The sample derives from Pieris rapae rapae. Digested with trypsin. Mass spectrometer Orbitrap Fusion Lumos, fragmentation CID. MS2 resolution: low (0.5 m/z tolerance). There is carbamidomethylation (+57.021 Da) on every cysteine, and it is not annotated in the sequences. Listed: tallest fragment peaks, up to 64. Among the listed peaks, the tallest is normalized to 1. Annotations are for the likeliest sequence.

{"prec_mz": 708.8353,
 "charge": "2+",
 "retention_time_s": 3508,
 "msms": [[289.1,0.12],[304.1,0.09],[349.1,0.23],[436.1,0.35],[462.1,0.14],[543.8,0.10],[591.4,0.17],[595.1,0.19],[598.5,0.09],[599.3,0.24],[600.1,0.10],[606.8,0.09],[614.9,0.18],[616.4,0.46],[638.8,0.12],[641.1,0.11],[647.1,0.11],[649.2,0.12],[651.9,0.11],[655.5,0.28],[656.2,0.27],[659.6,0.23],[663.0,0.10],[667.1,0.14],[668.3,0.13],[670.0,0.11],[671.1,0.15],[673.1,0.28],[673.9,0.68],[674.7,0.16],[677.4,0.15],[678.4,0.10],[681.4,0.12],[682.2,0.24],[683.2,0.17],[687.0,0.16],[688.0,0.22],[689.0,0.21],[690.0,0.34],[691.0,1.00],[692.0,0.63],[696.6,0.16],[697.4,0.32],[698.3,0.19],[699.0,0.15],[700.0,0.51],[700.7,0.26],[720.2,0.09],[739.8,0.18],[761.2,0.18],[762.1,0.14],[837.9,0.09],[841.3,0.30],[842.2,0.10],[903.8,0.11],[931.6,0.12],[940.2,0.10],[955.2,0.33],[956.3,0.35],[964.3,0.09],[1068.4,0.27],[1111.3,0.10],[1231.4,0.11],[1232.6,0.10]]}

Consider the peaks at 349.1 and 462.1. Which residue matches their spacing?
Gap of 113.0 observed, consistent with residue mass 113.1 for leucine or isoleucine (L/I).

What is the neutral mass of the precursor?
1415.656 Da, which is the difference m/z − 1.00728 multiplied by 2.

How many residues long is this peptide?
Peptide length = 11 residues.

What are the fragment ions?
289.1: y2+ +NR
436.1: y3+ +F
599.3: y4+ +Y
841.3: y6+ +QN
955.2: y7+ +N
1068.4: y8+ +L
1231.4: y9+ +Y
616.4: y9++
349.1: b3+ +GQY
462.1: b4+ +L
964.3: b8-NH3+
1111.3: b9-NH3+
700.0: p-H2O++
842.2: y6+ M+1
1232.6: y9+ M+1

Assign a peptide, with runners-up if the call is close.
GQYLNQNYFNR
Est. probability: 99%

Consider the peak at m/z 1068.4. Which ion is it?
Peak m/z 1068.4 -> y8+: the last 8 residues (LNQNYFNR), charge 1+.